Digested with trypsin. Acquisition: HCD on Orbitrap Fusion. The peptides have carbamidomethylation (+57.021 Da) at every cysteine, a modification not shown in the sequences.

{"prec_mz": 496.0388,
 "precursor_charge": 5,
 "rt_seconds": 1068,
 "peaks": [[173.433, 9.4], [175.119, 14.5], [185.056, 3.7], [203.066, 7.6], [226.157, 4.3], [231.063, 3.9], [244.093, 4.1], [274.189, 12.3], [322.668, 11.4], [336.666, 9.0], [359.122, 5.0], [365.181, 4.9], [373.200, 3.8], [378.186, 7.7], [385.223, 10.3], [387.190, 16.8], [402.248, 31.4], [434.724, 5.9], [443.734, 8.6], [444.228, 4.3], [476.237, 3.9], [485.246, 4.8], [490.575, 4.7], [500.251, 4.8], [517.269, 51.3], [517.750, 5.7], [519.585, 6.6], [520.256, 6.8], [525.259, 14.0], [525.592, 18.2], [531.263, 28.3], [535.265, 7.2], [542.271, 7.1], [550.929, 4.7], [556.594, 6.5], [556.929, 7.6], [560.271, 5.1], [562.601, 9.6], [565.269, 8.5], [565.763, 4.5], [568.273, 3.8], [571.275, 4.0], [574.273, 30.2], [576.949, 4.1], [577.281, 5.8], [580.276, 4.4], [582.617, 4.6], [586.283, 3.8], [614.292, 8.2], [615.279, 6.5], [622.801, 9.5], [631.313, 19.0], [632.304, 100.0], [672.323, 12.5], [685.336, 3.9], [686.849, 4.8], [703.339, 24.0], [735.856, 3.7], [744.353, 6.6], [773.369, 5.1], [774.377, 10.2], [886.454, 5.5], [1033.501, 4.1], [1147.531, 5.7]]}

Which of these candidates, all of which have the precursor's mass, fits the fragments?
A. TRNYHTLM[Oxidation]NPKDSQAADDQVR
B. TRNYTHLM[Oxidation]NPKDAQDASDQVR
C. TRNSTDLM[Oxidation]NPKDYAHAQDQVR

A
For the b and y ions, the match counts are 22 for A, 17 for B and 6 for C.

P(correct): 99%
Identified fragments:
* 632.304 = y5
* 517.269 = y4
* 402.248 = y3
* 574.273 = b9++
* 703.339 = y6
* 525.592 = b13+++
* 387.190 = b6++
* 175.119 = y1
* 672.323 = b5
* 274.189 = y2
* 385.223 = y3-NH3
* 774.377 = y7
* 622.801 = b10++
* 336.666 = b5++
* 443.734 = b7++
* 565.269 = b9-H2O++
* 614.292 = y5-H2O
* 378.186 = b6-H2O++
* 203.066 = internal DS
* 535.265 = b4
* 744.353 = b12++
* 615.279 = y5-NH3
* 434.724 = b7-H2O++
* 1147.531 = b9
* 886.454 = b7
* 773.369 = b6
* 359.122 = internal DDQ
* 686.849 = b11++
* 500.251 = y4-NH3
* 565.763 = b9-NH3++
* 226.157 = internal PK
* 244.093 = internal DQ
* 1033.501 = b8
* 571.275 = internal RNYH
* 231.063 = internal DD
* 685.336 = y6-H2O
* 568.273 = b14+++
* 185.056 = internal DS-H2O
* 735.856 = b12-NH3++